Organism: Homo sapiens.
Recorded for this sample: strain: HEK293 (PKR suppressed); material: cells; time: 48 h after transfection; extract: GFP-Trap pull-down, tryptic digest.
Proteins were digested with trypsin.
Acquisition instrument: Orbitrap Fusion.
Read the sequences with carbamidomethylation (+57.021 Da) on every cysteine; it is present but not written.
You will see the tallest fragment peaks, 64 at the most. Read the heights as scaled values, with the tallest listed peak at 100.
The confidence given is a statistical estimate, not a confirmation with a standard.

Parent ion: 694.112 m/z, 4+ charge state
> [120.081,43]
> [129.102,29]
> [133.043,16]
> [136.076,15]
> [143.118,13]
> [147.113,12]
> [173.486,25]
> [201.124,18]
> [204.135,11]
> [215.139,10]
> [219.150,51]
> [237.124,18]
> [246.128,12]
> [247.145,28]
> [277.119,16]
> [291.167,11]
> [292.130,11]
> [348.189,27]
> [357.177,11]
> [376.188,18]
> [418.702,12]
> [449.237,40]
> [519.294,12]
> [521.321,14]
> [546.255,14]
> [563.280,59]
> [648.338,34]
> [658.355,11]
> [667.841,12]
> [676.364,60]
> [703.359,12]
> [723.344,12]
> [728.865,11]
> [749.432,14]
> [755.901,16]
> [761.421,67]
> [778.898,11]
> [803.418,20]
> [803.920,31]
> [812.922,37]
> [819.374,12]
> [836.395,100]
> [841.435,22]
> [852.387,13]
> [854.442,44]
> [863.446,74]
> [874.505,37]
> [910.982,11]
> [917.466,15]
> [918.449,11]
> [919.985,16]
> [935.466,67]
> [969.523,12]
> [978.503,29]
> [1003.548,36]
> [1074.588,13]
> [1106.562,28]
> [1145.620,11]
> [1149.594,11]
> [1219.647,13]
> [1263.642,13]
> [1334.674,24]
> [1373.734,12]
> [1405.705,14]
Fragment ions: 147.113 -> y1 +K, 204.135 -> y2 +G, 291.167 -> y3 +S, 348.189 -> y4 +G, 449.237 -> y5 +T, 563.280 -> y6 +N, 676.364 -> y7 +L, 836.395 -> y8 +C, 418.702 -> y8++, 935.466 -> y9 +V, 1149.594 -> y11 +TI, 1263.642 -> y12 +N, 519.294 -> b4, 648.338 -> b5 +E, 761.421 -> b6 +L, 874.505 -> b7 +L, 1003.548 -> b8 +E, 1074.588 -> b9 +A, 1145.620 -> b10 +A, 1373.734 -> b12 +LD, 755.901 -> b13++ +H, 812.922 -> b14++ +N, 863.446 -> b15++ +T, 919.985 -> b16++ +I, 969.523 -> b17++ +V, 129.102 -> y1-H2O, 546.255 -> y6-NH3, 658.355 -> y7-H2O, 819.374 -> y8-NH3, 803.920 -> b14-H2O++, 854.442 -> b15-H2O++, 910.982 -> b16-H2O++, 215.139 -> internal TI, 292.130 -> internal YQ, 357.177 -> internal QVE, 133.043 -> Imm-C(cam), 136.076 -> Imm-Y
Best hit: KYQVELLEAALDHNTIVCLNTGSGK
Reliability: confident, 99%
Share of listed intensity explained: 66%; Backbone bonds with an ion: 20 of 24; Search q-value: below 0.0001; Protein: Endoribonuclease Dicer (DICER1, Q9UPY3); Residues: 46-70; Neutral mass: 2772.419 Da